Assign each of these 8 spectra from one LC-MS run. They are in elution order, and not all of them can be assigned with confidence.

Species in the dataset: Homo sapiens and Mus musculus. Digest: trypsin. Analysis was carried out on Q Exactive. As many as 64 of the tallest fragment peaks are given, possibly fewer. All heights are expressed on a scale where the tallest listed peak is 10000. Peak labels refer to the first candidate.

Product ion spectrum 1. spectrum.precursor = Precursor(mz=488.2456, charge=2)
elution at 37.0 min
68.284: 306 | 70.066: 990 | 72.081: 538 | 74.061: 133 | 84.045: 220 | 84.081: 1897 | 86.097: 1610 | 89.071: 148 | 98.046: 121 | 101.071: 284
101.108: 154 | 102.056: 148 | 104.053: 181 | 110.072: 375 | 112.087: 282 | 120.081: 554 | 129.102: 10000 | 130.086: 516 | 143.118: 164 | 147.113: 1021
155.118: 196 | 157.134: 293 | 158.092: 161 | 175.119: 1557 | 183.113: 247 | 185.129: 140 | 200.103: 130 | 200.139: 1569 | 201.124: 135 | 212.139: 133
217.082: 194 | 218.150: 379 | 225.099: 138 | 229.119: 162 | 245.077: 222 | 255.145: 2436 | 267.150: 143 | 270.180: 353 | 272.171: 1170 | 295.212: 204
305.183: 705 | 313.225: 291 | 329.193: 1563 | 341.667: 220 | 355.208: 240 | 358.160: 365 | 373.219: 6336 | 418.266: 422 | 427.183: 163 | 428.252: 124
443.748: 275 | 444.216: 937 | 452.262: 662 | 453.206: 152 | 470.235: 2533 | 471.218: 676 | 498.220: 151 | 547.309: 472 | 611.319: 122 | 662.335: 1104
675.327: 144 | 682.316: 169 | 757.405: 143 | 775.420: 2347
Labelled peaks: none
Call: not identified
Measured neutral mass: 974.477 Da

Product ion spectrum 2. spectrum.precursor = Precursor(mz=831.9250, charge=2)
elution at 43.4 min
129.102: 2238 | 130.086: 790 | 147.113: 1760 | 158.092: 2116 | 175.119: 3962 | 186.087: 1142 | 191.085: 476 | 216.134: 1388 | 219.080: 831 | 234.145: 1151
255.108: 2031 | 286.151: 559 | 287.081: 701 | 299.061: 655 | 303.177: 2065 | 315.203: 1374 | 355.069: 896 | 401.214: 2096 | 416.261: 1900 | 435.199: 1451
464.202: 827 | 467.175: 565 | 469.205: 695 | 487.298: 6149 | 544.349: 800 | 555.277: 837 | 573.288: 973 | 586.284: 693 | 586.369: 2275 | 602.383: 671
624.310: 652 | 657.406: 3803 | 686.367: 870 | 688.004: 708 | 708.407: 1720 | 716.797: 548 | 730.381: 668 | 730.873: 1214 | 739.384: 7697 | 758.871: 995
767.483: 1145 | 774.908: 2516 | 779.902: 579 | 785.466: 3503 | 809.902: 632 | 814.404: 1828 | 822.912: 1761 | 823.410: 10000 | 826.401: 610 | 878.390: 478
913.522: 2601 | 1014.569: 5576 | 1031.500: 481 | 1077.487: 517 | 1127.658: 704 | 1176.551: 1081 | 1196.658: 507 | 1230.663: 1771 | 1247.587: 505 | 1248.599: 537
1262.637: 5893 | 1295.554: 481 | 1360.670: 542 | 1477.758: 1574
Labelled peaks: none
Call: none found
Measured neutral mass: 1661.835 Da

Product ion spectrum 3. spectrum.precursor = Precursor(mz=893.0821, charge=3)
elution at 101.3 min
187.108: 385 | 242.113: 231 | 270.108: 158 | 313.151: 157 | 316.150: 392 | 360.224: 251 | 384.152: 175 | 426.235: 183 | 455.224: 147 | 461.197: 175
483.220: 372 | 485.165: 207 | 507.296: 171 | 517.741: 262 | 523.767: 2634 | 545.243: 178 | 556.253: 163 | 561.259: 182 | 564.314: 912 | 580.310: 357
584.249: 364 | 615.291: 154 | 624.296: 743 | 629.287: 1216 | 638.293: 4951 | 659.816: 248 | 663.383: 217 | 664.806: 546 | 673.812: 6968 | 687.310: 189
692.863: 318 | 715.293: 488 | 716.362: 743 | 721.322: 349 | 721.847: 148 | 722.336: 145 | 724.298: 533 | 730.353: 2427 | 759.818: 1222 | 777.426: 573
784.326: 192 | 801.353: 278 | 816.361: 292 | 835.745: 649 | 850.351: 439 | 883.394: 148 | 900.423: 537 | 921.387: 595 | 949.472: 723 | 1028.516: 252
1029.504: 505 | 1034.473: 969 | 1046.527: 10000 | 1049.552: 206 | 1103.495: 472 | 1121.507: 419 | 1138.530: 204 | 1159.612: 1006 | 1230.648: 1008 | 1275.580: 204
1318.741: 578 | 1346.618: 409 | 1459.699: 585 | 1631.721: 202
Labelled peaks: none
Call: not identified
Measured neutral mass: 2676.224 Da

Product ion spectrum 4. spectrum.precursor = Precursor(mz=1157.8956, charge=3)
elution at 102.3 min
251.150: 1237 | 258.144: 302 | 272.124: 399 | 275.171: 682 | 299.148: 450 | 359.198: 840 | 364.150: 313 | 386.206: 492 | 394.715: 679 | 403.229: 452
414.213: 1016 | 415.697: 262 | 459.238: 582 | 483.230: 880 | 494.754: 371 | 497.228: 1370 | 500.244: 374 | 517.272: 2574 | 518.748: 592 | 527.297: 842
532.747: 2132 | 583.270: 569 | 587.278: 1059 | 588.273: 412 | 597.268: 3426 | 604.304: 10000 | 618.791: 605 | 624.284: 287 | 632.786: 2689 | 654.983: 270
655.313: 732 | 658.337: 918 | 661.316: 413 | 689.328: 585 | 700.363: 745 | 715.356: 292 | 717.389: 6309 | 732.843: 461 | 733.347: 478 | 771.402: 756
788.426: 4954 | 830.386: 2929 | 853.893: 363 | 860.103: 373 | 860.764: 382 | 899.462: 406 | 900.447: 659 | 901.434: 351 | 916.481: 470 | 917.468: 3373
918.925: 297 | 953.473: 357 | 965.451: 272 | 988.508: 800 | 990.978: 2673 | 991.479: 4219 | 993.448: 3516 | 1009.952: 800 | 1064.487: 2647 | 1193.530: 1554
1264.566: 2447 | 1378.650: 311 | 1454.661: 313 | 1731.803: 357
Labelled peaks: none
Call: not identified
Measured neutral mass: 3470.665 Da

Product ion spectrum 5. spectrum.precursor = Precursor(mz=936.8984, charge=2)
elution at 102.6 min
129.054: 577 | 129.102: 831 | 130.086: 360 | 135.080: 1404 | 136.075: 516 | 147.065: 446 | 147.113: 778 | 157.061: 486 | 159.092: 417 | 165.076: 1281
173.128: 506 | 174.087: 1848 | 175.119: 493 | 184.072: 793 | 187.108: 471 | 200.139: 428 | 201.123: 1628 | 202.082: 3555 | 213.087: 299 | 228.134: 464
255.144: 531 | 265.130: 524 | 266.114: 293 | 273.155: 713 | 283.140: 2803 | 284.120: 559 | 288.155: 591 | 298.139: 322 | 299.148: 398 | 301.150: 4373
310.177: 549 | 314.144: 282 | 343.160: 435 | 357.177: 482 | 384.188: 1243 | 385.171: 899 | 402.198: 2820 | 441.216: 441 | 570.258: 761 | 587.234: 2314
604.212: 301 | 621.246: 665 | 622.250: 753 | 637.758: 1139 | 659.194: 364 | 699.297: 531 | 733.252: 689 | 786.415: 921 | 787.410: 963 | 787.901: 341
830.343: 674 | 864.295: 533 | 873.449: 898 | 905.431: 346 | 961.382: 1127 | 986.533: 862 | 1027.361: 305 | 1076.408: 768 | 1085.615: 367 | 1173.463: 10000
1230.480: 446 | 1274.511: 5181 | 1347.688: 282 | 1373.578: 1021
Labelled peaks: none
Call: no reliable match
Measured neutral mass: 1871.782 Da

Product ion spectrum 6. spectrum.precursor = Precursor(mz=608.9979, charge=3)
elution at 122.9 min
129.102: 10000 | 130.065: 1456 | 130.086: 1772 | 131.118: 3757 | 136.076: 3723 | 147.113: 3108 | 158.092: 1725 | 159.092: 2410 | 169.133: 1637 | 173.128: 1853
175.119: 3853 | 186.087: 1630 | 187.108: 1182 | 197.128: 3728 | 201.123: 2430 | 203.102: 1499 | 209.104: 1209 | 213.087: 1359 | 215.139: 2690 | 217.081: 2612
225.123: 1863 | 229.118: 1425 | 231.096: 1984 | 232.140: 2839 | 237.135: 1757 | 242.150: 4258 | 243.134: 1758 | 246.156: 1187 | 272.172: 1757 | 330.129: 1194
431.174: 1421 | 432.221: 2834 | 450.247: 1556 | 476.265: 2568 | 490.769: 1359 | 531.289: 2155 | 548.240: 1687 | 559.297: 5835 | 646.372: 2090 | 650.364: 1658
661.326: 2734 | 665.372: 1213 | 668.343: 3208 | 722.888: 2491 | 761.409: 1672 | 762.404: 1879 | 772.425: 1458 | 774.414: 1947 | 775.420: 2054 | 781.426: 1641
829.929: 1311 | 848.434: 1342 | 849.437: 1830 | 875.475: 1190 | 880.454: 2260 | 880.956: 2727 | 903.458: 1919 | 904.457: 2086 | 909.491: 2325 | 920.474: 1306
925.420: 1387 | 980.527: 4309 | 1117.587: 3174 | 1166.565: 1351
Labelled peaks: none
Call: no reliable match
Measured neutral mass: 1823.972 Da
A peptide near this m/z would explain some peaks: LQVEHTVTEEITDVDLVHAQIHVAEGR, 5+, precursor 608.52. Ions: y(1) 175.119, y(2) 232.140, b(2) 242.150, y(4) 432.221, y(5) 531.289, y(6) 668.343, y(8) 909.491, y(9) 980.527, y(10) 1117.587, b(10) 1166.565

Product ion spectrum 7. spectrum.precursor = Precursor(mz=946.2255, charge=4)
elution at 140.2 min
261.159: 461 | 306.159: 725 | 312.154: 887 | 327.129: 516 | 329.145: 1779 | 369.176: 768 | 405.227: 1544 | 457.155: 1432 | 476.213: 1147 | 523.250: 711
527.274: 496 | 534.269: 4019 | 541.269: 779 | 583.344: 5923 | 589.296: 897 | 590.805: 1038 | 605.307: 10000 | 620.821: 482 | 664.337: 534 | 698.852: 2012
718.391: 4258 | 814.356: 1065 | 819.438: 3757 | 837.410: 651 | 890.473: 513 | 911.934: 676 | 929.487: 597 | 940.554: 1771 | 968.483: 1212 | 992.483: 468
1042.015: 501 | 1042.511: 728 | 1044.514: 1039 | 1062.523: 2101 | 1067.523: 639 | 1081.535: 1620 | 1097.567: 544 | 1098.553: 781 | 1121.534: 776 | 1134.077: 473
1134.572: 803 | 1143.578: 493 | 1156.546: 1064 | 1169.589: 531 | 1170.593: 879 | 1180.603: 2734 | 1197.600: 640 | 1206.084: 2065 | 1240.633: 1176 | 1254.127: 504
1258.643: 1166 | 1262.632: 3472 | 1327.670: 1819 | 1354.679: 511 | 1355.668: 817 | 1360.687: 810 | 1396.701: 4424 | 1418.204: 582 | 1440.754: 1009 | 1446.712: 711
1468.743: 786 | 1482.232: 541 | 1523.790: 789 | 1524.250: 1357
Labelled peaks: none
Call: unidentified
Measured neutral mass: 3780.873 Da

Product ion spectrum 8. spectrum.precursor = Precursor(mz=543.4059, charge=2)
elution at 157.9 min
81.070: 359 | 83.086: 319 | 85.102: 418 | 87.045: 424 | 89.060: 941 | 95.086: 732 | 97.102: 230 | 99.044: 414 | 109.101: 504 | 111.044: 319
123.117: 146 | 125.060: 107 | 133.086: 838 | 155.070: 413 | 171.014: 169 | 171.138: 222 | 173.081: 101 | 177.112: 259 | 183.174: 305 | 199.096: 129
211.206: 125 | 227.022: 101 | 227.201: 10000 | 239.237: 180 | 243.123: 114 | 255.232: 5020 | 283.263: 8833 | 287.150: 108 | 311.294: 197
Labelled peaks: none
Call: unidentified
Measured neutral mass: 1084.797 Da